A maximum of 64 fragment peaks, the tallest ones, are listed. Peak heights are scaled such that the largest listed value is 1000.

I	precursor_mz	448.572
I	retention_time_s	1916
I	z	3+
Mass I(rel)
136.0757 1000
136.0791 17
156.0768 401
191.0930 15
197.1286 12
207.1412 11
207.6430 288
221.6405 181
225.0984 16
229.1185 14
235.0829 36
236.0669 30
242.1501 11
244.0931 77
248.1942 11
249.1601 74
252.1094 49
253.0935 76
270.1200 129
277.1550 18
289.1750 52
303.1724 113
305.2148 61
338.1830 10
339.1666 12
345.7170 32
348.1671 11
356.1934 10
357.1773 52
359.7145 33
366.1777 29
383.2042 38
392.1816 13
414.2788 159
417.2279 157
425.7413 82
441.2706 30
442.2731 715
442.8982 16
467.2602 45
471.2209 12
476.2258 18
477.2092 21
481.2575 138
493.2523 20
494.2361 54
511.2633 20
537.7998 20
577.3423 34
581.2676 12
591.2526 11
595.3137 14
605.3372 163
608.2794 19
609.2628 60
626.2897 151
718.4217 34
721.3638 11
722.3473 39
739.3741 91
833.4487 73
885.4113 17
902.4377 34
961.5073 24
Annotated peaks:
m/z 156.08: y1+
m/z 270.12: y2+
m/z 383.20: y3+
m/z 511.26: y4+
m/z 626.29: y5+
m/z 739.37: y6+
m/z 902.44: y7+
m/z 442.27: b1+
m/z 221.64: b1++
m/z 605.34: b2+
m/z 303.17: b2++
m/z 718.42: b3+
m/z 359.71: b3++
m/z 833.45: b4+
m/z 417.23: b4++
m/z 961.51: b5+
m/z 481.26: b5++
m/z 537.80: b6++
m/z 252.11: y2-H2O+
m/z 253.09: y2-NH3+
m/z 366.18: y3-NH3+
m/z 493.25: y4-H2O+
m/z 494.24: y4-NH3+
m/z 608.28: y5-H2O+
m/z 609.26: y5-NH3+
m/z 721.36: y6-H2O+
m/z 722.35: y6-NH3+
m/z 885.41: y7-NH3+
m/z 414.28: a1+
m/z 577.34: a2+
m/z 442.90: precursor-NH3+++
m/z 229.12: int(LD)
m/z 242.15: int(QL)
m/z 244.09: int(DQ)
m/z 249.16: int(YL-CO)
m/z 277.16: int(YL)
m/z 356.19: int(QLN)
m/z 357.18: int(LDQ)
m/z 392.18: int(YLD)
m/z 471.22: int(DQLN)
m/z 136.08: immonium Y
m/z 305.21: cleaved tag
Interpretation: (tmtpro)-HYLDQLNH
Est. probability: 99%
Chemical formula: C54[13C]7H91N15[15N]2O17
Specificity: one end was not made by the enzyme

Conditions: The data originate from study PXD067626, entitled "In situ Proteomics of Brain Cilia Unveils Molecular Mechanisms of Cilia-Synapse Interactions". The material is from Mus musculus. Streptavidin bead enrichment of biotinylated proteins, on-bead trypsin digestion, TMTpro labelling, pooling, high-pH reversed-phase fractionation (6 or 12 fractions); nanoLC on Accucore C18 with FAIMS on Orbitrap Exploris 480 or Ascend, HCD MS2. Recorded for this sample: extract: streptavidin-enriched biotinylated proteins; fraction: fraction 4. The protease used was trypsin. Fragmentation was carried out by HCD.